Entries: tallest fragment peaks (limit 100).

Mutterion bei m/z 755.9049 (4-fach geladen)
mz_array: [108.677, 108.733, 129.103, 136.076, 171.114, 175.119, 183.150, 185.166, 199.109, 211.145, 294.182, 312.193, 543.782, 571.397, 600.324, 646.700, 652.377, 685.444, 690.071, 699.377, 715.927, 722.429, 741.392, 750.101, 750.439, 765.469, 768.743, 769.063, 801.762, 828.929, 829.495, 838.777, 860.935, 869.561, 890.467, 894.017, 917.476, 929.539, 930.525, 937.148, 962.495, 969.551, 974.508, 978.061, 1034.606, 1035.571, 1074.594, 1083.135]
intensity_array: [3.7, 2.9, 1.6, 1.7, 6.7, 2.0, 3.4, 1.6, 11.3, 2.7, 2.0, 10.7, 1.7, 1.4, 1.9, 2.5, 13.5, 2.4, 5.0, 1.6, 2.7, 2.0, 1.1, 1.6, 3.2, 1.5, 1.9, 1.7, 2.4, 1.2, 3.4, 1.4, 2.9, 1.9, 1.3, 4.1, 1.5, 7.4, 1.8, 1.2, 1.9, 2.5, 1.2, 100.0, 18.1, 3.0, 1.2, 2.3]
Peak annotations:
ion	m/z
y1 +R	175.119
y5	571.397
y15 2+	860.935
y16 2+ +L	917.476
b7	890.467
b9 +IA	1074.594
y15-CH4SO 2+	828.929
immonium Y	136.076
First choice: YKELQDIIAILGM(ox)EELSDEDKLIVAR
Chance of being right: 0.60
Other possibilities: none in contention

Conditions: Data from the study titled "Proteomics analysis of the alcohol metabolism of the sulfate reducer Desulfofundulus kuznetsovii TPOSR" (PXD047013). Species: Desulfofundulus sp. TPOSR. Sample details: strain: TPOSR (DSM 110707); genome: GCF_011393055.1; material: cells; treatment: lactate (20 mM) as electron donor; time: mid-exponential phase. Protease: trypsin. The instrument was Orbitrap Exploris 480, and the fragmentation method was HCD.